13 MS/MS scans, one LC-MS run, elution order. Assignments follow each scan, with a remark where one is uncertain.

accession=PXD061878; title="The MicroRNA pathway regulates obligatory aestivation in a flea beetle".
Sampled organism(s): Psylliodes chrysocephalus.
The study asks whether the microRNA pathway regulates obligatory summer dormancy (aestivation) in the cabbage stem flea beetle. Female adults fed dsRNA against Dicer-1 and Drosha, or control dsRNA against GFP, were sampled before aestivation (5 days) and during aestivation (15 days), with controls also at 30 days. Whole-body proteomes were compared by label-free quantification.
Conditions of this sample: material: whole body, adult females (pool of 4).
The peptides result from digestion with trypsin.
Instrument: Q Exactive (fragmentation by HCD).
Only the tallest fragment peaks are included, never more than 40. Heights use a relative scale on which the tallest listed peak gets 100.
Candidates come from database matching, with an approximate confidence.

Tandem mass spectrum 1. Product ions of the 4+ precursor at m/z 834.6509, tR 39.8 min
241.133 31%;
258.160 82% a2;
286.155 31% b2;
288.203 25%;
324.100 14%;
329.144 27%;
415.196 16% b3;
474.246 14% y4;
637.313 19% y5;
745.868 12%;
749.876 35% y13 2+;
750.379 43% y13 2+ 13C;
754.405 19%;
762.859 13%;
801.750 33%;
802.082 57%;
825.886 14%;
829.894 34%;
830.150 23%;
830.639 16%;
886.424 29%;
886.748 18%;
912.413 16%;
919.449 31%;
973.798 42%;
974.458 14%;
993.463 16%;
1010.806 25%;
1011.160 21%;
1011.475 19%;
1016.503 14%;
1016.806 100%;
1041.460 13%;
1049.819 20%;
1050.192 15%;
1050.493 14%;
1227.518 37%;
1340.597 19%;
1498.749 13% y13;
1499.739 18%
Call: WVEYVDQQHEHFVHPTVIENAHYMAPR via the M+3 peak
Reliability: 0.60
Observed mass: 3334.574 Da (M+3 peak)

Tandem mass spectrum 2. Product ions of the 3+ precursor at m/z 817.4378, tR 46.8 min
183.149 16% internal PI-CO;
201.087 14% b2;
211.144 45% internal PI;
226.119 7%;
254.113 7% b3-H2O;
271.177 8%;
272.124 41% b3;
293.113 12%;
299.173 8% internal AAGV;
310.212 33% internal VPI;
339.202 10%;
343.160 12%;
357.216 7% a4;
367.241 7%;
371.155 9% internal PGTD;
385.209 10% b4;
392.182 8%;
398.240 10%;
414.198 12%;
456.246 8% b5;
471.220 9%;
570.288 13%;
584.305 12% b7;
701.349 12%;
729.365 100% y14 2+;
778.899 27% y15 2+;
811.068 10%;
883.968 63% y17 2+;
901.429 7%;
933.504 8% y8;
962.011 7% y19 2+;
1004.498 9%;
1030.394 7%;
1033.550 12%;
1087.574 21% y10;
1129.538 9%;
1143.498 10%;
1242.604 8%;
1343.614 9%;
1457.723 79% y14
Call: EAAIAAGVPIVPGTDGPVTTKEEAR via the M+1 peak
Reliability: 0.90
Bonds covered: 11 of 24; Protein: Pyruvate carboxylase (PSYICH_LOCUS11609, A0A9P0CYZ9); Observed mass: 2449.292 Da (M+1 peak)

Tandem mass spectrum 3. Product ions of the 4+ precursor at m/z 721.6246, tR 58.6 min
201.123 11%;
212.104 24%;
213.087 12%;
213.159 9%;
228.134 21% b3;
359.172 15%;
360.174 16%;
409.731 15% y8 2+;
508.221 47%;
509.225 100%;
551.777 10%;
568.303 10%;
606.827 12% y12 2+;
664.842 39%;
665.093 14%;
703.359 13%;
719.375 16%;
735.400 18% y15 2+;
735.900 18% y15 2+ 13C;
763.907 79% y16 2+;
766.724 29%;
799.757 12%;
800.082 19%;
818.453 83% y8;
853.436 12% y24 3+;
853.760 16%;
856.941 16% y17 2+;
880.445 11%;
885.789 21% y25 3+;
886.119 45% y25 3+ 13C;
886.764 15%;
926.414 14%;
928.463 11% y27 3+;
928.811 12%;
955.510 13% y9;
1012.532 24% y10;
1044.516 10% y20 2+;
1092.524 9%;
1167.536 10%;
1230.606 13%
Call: VGAPDLNKFNNWGGSLSIGHPFAATGVR via the M+1 peak
Reliability: 0.90
Bonds covered: 11 of 27; Protein: acetyl-CoA C-acyltransferase (PSYICH_LOCUS14316, A0A9P0DD85); Observed mass: 2882.469 Da (M+1 peak)

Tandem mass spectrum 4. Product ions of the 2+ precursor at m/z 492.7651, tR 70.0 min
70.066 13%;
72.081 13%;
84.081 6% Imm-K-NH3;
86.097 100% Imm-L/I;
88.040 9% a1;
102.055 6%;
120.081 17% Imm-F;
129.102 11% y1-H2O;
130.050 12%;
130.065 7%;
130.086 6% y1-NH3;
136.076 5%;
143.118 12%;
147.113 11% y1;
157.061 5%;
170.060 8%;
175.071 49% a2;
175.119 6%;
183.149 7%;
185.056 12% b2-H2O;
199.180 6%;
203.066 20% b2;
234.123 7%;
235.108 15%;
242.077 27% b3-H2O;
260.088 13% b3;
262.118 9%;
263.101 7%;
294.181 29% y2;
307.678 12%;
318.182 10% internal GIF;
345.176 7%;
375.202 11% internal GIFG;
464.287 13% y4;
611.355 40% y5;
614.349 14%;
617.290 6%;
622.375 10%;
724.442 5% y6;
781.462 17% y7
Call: DSGIFGIFK via the M+1 peak
Reliability: 0.50
Not ruled out: DSGLFGIFK via the M+1 peak, 0.50
Mass alone cannot separate the I and L versions.
Observed mass: 983.516 Da (M+1 peak)

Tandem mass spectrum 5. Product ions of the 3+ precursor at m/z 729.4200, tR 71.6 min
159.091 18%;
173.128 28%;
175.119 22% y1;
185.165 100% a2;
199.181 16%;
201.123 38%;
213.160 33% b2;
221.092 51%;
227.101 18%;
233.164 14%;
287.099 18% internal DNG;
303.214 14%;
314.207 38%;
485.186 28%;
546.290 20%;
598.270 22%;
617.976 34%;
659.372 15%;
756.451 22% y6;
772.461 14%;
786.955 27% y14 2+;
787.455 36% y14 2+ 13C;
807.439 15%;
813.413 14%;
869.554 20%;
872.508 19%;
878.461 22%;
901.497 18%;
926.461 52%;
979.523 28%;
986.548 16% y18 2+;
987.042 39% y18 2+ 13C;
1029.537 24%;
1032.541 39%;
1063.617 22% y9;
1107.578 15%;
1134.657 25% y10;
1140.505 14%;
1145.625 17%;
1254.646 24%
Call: LVDNGIDPLLAGHIAHLFIR via the M+2 peak
Reliability: 0.75
Not ruled out: LVDN[Deamidated]GIDPLLAGHIAHLFIR via the M+1 peak, 0.10
The 1 Da shift has two readings: isotope or deamidation.
Protein: Glutamate--cysteine ligase (PSYICH_LOCUS5878, A0A9P0CSK8); Observed mass: 2185.238 Da (M+2 peak)

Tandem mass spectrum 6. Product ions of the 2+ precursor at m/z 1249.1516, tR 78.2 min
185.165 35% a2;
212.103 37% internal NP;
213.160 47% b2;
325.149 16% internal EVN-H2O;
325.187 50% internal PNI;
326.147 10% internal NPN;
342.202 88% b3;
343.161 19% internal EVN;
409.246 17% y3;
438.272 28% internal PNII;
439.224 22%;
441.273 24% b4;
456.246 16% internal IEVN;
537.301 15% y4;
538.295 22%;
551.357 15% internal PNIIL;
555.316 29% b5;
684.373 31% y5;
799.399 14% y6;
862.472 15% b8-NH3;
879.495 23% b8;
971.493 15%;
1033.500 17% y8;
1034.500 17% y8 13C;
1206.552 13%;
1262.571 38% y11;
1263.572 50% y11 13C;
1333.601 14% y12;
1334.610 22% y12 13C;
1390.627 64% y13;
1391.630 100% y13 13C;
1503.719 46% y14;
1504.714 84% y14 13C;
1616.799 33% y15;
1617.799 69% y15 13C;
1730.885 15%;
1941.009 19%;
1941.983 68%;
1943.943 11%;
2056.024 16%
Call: VIEVNPNIILGAGGDYADFQYVK via the M+2 peak
Reliability: 0.98
Bonds covered: 14 of 22; Protein: Proteasome subunit beta (PSYICH_LOCUS11478, A0A9P0GIV4); Observed mass: 2496.289 Da (M+2 peak)

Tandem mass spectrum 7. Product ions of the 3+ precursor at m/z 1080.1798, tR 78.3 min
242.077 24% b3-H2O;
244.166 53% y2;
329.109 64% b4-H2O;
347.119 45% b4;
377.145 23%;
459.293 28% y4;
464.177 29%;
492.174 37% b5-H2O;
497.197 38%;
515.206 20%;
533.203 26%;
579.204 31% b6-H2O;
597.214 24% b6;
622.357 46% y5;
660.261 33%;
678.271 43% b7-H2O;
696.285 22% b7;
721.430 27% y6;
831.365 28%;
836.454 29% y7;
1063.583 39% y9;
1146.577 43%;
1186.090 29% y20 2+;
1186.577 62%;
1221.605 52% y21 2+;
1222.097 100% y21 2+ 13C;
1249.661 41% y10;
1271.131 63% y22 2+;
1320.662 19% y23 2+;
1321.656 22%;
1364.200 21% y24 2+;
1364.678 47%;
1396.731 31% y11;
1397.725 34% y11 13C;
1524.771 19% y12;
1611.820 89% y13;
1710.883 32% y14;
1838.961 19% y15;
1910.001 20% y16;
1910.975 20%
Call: DSGSYSVVASNEMAQVSQFWNLDVYSKPK via the M+2 peak
Reliability: 0.99
Bonds covered: 19 of 28; Protein: Obscurin (PSYICH_LOCUS8494, A0A9P0GFX6); Observed mass: 3237.518 Da (M+2 peak)

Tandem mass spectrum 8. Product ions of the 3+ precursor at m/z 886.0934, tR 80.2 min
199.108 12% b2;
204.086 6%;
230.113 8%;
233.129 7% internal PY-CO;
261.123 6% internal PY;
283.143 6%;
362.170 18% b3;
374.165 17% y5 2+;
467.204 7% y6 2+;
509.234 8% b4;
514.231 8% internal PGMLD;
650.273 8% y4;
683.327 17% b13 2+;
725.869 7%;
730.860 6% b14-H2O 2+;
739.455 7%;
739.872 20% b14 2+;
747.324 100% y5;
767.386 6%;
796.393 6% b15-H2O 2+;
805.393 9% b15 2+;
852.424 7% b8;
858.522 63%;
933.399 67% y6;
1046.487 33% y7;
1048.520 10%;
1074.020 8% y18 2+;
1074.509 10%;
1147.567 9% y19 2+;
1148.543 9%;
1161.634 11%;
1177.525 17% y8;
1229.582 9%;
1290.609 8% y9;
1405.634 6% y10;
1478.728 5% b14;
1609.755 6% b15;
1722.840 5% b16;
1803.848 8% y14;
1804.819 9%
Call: TPYFGGTKPGMLDLMIWPWC[Carbamidomethyl]ER via the M+1 peak
Reliability: 0.99
Bonds covered: 11 of 21; Protein: Uncharacterized protein (PSYICH_LOCUS217, A0A9P0CJ03); Observed mass: 2655.258 Da (M+1 peak)

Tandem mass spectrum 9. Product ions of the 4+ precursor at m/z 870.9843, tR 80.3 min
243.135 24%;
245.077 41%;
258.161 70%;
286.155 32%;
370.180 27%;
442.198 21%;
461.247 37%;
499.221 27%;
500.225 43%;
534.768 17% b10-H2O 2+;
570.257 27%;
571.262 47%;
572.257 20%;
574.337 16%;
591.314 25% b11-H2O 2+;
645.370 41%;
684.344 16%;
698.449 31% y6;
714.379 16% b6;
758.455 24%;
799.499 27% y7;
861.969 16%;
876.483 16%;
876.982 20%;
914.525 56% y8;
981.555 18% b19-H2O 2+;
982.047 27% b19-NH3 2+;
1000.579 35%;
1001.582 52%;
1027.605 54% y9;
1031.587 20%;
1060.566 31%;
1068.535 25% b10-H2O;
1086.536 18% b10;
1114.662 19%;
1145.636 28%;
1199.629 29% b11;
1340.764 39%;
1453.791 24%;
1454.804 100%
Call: KTQQEVGDVTILLNNAGVVSGQSLLDTPDILIK via the M+2 peak
Reliability: 0.55
Observed mass: 3479.908 Da (M+2 peak)

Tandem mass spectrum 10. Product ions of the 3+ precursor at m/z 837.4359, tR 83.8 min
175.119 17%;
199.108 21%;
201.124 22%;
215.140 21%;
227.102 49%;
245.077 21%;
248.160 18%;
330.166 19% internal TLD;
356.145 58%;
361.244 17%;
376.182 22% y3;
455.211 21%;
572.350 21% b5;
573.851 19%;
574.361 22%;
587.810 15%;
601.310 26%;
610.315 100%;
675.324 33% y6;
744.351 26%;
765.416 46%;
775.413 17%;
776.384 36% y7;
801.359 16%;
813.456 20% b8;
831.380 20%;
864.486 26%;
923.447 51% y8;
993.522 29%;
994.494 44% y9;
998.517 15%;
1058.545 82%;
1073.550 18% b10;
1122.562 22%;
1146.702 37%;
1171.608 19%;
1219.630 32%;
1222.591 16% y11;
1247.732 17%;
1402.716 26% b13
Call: FPTIISPGPYTLDIAFTGEINDK via the M+1 peak
Reliability: 0.90
Bonds covered: 10 of 22; Protein: Aminopeptidase (PSYICH_LOCUS6241, A0A9P0CUU5); Observed mass: 2509.286 Da (M+1 peak)

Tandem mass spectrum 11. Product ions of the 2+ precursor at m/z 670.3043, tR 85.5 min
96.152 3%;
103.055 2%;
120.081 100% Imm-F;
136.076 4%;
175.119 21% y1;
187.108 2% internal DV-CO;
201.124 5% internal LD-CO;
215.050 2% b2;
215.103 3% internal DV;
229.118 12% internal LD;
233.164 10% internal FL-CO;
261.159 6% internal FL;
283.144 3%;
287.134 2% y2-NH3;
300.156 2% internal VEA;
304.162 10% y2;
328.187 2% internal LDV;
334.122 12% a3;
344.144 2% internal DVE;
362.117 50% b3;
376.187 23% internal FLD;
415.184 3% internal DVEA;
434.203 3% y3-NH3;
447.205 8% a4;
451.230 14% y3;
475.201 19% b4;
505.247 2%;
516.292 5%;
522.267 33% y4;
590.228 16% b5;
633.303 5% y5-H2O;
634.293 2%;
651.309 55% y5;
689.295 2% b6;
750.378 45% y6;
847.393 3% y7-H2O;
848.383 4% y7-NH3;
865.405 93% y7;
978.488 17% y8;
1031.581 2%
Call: C[Pyro-carbamidomethyl]AFLDVEAFER
Reliability: 0.75
Observed mass: 1338.594 Da

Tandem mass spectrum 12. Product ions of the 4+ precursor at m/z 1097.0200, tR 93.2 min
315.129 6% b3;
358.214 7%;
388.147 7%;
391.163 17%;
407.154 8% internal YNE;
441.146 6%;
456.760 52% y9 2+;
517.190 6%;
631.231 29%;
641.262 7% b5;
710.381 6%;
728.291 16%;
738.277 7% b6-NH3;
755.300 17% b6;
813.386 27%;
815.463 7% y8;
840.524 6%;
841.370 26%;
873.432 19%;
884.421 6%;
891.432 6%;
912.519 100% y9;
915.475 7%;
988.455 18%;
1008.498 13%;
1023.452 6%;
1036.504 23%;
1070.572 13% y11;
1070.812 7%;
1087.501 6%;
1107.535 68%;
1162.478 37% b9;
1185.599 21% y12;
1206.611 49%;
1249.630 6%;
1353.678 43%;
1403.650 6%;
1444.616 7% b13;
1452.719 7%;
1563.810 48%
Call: EGQYYNPYFPGGAISMAQALYNEVIEYQDGTPPTASQIAK via the M+3 peak
Reliability: 0.30
Not ruled out: EGQYYNPYFPGGAISMAQALYN[Deamidated]EVIEYQDGTPPTASQIAK via the M+2 peak, 0.20; EGQYYNPYFPGGAISMAQALYNEVIEYQ[Deamidated]DGTPPTASQIAK via the M+2 peak, 0.05
The 1 Da shift has two readings: isotope or deamidation.
Observed mass: 4384.051 Da (M+3 peak)

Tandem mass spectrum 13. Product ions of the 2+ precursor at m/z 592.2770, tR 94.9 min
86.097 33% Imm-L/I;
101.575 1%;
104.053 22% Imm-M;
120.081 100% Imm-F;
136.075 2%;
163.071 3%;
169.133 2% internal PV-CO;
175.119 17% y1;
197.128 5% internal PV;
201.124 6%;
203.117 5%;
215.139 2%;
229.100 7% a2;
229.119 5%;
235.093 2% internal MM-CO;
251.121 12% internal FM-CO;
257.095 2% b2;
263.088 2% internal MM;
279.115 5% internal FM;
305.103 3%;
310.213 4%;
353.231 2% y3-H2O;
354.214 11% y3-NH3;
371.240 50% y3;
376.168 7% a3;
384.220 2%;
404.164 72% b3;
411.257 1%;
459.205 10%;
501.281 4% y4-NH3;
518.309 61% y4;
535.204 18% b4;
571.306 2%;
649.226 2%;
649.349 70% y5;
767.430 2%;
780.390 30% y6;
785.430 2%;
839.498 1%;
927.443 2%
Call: C[Pyro-carbamidomethyl]LFMMFPVR
Reliability: 0.75
Observed mass: 1182.539 Da